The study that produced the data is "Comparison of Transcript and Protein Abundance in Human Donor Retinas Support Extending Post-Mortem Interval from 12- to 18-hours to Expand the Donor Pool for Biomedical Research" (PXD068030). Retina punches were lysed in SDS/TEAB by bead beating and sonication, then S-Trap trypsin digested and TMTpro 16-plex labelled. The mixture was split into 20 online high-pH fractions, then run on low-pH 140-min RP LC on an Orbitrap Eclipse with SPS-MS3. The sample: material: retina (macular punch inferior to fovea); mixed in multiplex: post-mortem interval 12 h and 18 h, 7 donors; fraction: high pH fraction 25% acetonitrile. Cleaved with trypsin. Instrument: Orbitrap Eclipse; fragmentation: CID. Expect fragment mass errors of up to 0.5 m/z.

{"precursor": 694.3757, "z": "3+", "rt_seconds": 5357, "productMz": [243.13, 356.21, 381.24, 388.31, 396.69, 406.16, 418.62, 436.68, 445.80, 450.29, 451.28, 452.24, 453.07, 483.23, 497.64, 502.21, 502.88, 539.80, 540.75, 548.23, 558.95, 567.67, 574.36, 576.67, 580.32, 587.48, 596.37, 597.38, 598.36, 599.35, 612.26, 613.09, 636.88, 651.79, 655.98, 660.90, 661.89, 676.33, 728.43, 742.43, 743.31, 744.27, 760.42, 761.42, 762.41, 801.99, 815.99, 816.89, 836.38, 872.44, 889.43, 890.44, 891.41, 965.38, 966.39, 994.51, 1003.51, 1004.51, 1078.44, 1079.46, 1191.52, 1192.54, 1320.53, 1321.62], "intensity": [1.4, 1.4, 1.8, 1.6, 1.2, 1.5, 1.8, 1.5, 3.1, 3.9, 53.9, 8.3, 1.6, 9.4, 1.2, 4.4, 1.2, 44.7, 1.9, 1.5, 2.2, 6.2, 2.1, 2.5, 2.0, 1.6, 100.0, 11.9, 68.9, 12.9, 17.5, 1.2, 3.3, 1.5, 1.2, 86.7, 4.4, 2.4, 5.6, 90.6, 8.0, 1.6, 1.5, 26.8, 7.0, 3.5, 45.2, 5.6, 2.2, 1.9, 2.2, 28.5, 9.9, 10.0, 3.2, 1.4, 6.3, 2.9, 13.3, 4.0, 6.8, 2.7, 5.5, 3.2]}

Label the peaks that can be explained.
451.28: y1 +K[TMTpro], 598.36: y2 +F, 761.42: y3 +Y, 890.44: y4 +E, 445.80: y4(2+), 1003.51: y5 +I, 502.21: y5(2+), 558.95: y6(2+) +L, 636.88: y10(3+), 836.38: b4, 965.38: b5 +E, 483.23: b5(2+), 1078.44: b6 +L, 539.80: b6(2+), 1191.52: b7 +I, 596.37: b7(2+), 1320.53: b8 +E, 660.90: b8(2+), 742.43: b9(2+) +Y, 815.99: b10(2+) +F, 452.24: y1 iso1, 599.35: y2 iso1, 762.41: y3 iso1, 891.41: y4 iso1, 966.39: b5 iso1, 1004.51: y5 iso1, 1079.46: b6 iso1, 1192.54: b7 iso1, 1321.62: b8 iso1

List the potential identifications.
[Acetyl]-MDDK[TMTpro]ELIEYFK[TMTpro] [near certain]